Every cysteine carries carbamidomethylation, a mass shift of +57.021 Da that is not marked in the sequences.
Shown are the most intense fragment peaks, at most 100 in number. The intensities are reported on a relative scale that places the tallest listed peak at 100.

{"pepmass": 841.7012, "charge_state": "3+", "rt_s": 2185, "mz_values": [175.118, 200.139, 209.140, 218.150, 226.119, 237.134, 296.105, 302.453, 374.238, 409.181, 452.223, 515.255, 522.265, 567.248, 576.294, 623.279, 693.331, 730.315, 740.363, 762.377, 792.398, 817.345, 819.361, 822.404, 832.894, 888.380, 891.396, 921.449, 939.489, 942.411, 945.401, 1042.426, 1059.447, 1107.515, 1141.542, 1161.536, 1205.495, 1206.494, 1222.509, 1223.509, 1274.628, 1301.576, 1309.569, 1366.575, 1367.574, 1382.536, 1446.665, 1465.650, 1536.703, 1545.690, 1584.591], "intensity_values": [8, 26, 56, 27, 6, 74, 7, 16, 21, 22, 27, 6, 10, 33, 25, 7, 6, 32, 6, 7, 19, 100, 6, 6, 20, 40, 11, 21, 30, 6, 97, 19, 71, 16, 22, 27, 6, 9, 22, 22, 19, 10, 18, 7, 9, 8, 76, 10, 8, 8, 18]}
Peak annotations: 175.118 [y1]; 200.139 [b2]; 226.119 [internal PQ]; 409.181 [y6++]; 452.223 [y3]; 567.248 [y4]; 730.315 [y5]; 817.345 [y6]; 822.404 [b9-H2O]; 888.380 [y7]; 939.489 [b10]; 945.401 [y8]; 1042.426 [y9-NH3]; 1059.447 [y9]; 1141.542 [b12]; 1205.495 [y10-NH3]; 1206.494 [y10-NH3 13C]; 1222.509 [y10]; 1223.509 [y10 13C]; 1301.576 [b13]; 1382.536 [y11]; 1584.591 [y13]
Peptide: AKPQSSGPSVSDCYNGASYDNYR
Estimated confidence: 0.99
Modifications: only the fixed ones; Elemental formula: C105H155N31O40S; Theoretical neutral mass: 2522.0768 Da; Mass error: +2.0 ppm; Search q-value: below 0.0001; Protein match: CS domain-containing protein (100120451, A0A7M7G635); Organism: Nasonia vitripennis; Measured neutral mass: 2522.082 Da; Order taken from the database: A1-K2, P3-V10, S11-D12, N21-Y22
Another precursor seems to contribute: HVGDLGNVEADSDGVAK, 2+, precursor 841.90. Ions: 218.150 [y2]; 237.134 [b2]; 374.238 [y4]; 522.265 [b5]; 576.294 [y6]; 693.331 [b7]; 792.398 [b8]; 1161.536 [y12]; 1309.569 [b13]; 1366.575 [b14]; 1446.665 [y15]; 1465.650 [b15]

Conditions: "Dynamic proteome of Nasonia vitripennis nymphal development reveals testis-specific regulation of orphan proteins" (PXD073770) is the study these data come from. Derived from Nasonia vitripennis. Digested with trypsin. Instrument for these spectra: Q Exactive HF.